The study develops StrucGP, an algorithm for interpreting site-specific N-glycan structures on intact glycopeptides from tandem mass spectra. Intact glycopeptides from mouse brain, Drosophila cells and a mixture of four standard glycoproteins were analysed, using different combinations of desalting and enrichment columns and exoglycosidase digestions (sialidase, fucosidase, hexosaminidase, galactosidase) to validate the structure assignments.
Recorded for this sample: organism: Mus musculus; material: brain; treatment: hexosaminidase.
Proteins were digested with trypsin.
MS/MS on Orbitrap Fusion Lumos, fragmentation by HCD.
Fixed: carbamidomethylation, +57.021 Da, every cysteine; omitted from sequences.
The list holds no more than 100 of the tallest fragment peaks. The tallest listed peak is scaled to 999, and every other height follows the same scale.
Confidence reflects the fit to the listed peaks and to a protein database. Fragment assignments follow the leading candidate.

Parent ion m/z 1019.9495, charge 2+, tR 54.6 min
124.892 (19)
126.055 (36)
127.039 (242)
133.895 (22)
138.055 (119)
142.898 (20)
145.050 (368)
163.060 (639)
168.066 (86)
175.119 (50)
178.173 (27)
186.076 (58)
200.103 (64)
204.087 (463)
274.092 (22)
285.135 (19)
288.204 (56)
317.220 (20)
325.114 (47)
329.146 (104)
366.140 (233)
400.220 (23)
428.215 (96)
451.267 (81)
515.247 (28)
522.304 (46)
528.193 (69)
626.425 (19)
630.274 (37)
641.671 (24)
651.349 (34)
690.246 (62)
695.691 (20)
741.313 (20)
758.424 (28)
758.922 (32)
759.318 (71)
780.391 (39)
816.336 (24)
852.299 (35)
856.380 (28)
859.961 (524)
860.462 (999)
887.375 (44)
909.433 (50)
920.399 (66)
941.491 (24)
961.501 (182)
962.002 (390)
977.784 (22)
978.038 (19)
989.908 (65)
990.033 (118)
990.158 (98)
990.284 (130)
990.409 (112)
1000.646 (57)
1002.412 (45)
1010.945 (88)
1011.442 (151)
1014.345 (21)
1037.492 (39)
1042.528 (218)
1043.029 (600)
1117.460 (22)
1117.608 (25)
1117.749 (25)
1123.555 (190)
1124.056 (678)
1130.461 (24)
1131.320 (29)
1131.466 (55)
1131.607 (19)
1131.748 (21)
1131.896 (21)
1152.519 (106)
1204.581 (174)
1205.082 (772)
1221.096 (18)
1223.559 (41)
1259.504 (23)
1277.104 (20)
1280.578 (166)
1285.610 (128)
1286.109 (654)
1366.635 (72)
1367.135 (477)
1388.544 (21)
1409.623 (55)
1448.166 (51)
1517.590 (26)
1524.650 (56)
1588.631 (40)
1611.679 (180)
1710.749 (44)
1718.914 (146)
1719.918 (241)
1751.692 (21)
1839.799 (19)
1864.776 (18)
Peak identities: [(175.119, "y1"), (288.204, "y2"), (451.267, "y3"), (522.304, "y4"), (651.349, "y5"), (780.391, "y6"), (909.433, "y7"), (1037.492, "y8"), (1152.519, "y9"), (1223.559, "y10"), (1280.578, "y11"), (1409.623, "y12"), (1524.650, "y13"), (1611.679, "y14"), (1710.749, "y15"), (1839.799, "y16"), (920.399, "y16 2+"), (200.103, "b2"), (329.146, "b3"), (428.215, "b4"), (515.247, "b5"), (630.274, "b6"), (759.318, "b7"), (816.336, "b8"), (887.375, "b9"), (1002.412, "b10"), (1130.461, "b11"), (1259.504, "b12"), (1388.544, "b13"), (1517.590, "b14"), (1588.631, "b15"), (1751.692, "b16"), (1864.776, "b17"), (741.313, "b7-H2O"), (400.220, "a4"), (1010.945, "precursor-H2O 2+"), (1011.442, "precursor-NH3 2+")]
Best candidate: AQEVSDEGADQEEEAYLR
Estimated confidence: almost certain, 99%
Error: +4.0 ppm | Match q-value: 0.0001 | Measured neutral mass: 2037.884 Da